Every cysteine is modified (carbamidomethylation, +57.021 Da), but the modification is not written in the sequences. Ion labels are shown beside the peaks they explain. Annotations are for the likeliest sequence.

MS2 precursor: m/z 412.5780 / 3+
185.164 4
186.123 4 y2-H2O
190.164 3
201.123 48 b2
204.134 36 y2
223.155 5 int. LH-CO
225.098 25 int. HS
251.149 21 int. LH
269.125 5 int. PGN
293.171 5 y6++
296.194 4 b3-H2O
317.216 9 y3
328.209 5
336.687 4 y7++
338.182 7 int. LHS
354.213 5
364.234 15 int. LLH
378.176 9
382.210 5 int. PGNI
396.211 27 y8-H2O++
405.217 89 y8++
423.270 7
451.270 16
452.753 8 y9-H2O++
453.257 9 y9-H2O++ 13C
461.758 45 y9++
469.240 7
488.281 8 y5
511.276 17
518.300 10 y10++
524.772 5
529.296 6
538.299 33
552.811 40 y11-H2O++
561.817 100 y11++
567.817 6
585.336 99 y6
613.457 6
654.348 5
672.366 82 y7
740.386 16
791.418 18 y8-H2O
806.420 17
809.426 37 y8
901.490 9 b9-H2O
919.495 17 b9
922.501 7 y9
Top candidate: ISLLHSPGNIGK
Conf.: very strong
Runners-up: none in contention
Modifications: none
Chemical formula: C55H94N16O16
Mass error: +7.1 ppm
Share of listed intensity explained: 83%
From protein: Nuclear pore complex protein Nup88 (NUP88, Q99567)
Residues: 281-292
Neutral mass: 1234.712 Da
Residues whose order the peaks leave open: G8-N9, G11-K12

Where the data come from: Derived from Homo sapiens. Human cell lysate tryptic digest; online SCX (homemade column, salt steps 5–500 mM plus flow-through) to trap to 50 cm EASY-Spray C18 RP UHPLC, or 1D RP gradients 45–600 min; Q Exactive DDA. For these spectra the fragmentation method was HCD.